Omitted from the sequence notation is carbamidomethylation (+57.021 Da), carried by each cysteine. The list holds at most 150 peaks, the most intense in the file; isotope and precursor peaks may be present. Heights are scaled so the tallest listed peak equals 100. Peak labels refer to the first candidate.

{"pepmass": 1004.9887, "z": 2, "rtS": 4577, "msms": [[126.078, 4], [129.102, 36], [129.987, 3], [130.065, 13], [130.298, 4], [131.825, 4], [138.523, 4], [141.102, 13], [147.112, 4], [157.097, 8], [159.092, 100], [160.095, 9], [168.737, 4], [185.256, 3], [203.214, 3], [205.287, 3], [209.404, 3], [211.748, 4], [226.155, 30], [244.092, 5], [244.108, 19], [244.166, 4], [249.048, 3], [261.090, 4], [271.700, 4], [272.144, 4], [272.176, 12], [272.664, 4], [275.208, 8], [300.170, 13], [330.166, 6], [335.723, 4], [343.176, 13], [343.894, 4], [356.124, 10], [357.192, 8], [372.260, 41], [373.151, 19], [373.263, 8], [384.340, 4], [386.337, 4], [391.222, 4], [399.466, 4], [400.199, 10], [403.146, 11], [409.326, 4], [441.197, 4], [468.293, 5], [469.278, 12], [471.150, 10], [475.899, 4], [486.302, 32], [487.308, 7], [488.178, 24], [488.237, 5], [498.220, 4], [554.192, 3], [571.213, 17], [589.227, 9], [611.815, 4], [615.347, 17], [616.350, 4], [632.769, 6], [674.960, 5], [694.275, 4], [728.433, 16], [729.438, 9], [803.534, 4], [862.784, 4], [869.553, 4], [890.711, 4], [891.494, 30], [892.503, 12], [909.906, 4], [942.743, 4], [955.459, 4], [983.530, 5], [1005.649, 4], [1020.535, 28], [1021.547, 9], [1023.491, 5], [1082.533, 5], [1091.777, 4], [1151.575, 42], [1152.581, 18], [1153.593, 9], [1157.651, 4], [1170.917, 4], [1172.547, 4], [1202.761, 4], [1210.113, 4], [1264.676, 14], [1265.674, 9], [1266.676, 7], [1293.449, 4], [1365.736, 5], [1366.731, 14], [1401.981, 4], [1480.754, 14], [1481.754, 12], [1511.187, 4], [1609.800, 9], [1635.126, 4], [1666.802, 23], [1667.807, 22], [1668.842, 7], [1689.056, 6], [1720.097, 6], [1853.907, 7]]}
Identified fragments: 147.11 = y1, 275.21 = y2, 372.26 = y3, 486.30 = y4, 615.35 = y5, 728.43 = y6, 891.49 = y7, 1020.54 = y8, 1151.58 = y9, 1264.68 = y10, 1480.75 = y12, 1609.80 = y13, 1666.80 = y14, 157.10 = b1, 343.18 = b2, 400.20 = b3, 468.29 = y4-18, 469.28 = y4-17, 129.10 = a1, 226.16 = internal PK, 244.09 = internal EN, 244.11 = internal WG, 261.09 = internal ME, 330.17 = internal DTL, 373.15 = internal WGE, 403.15 = internal GEDT, 488.18 = internal WGED, 159.09 = W immonium, 160.10 = W immonium isotope, 373.26 = y3 isotope, 487.31 = y4 isotope, 616.35 = y5 isotope, 729.44 = y6 isotope, 892.50 = y7 isotope, 1021.55 = y8 isotope, 1152.58 = y9 isotope, 1153.59 = y9 2nd isotope, 1265.67 = y10 isotope, 1266.68 = y10 2nd isotope, 1481.75 = y12 isotope, 1667.81 = y14 isotope
Suggested sequence: (+43.01)-IWGEDTLMEYLENPKK, 0.99
Molecular formula: C90H137N21O29S | Theoretical neutral mass: 2007.9612 Da | Cleavages seen: 14 of 15 | Taxon: Homo sapiens | Measured neutral mass: 2007.963 Da

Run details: The sample is from Homo sapiens. The sample: clinical group: histologically normal; time: adult; material: monocytes; extract: basic reversed-phase peptide fractionation; method: basic reversed-phase fractionation, LTQ Orbitrap Elite; fraction: 23. Precursors were fragmented using HCD.